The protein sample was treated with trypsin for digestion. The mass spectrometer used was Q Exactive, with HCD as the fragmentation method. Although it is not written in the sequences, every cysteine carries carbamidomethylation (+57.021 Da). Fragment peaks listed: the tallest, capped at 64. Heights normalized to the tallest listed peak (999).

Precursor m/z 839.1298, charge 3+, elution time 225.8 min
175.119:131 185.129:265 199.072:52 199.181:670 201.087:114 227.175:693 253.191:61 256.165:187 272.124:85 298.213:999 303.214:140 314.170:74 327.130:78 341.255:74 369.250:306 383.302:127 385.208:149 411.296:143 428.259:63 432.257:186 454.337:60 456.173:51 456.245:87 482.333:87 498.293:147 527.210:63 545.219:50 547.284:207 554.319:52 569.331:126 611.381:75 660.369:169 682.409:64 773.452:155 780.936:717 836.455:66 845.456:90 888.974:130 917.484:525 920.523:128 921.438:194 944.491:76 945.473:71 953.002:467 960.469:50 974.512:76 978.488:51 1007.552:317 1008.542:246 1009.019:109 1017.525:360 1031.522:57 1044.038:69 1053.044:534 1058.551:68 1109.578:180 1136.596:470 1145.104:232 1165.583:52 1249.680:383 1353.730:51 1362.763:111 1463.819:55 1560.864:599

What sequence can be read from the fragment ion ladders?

Precursor m/z = 839.1298, charge = 3+, neutral mass = 2514.368 Da.

y ions in order from the C-terminus, measured from water plus a proton (19.018):
y1 175.119: +156.101 = R
y2 303.214: +128.095 = K
y3 432.257: +129.043 = E
y4 547.284: +115.027 = D
y5 660.369: +113.085 = L/I
y6 773.452: +113.083 = L/I
y7 920.523: +147.071 = F
y8 1007.552: +87.029 = S
y9 1136.596: +129.044 = E
y10 1249.680: +113.084 = L/I
y11 1362.763: +113.083 = L/I
y12 1463.819: +101.056 = T
y13 1560.864: +97.045 = P
Spacing between the final y ion and MH+: 954.51 = a gap, not read here

b ladder as read from the N-terminus, with a proton (1.007) as the base:
b2 227.175: +226.168 = a gap consistent with L/I + L/I
b3 298.213: +71.038 = A
b4 411.296: +113.083 = L/I
b5 482.333: +71.037 = A
b6 611.381: +129.048 = E
b7 682.409: +71.028 = A

Joining the ladders at b 682.409 and y 1560.864: 273.11 = a gap that could be C(+57.02) + L/I, or S + W

These singly charged ions give only part of the sequence: [226.168]ALAEA[273.11]PTLLESFLLDEKR. L is written for L/I.

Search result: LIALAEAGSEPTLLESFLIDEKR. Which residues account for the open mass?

LI accounts for the 226.168 gap (calc. 226.168).
GSE accounts for the 273.11 gap (calc. 273.096).
The peptide's calculated mass is 2514.358 Da.

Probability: 99%
Peak assignments:
y1: 175.119
int IA: 185.129
a2: 199.181
int AE: 201.087
b2: 227.175
int ALA: 256.165
int AEA: 272.124
b3: 298.213
y2: 303.214
int LAE: 314.170
int IALA: 369.250
a4: 383.302
int ALAE: 385.208
b4: 411.296
y3: 432.257
a5: 454.337
b5: 482.333
y4: 547.284
int PTLLE: 554.319
b6: 611.381
y5: 660.369
b7: 682.409
y6: 773.452
y13++: 780.936
y14-H2O++: 836.455
y14++: 845.456
y15++: 888.974
y16++: 917.484
y7: 920.523
y17-NH3++: 944.491
y17++: 953.002
y8: 1007.552
y18-NH3++: 1009.019
y18++: 1017.525
y19-H2O++: 1044.038
y19++: 1053.044
y20++: 1109.578
y9: 1136.596
y21++: 1145.104
y10: 1249.680
y11: 1362.763
y12: 1463.819
y13: 1560.864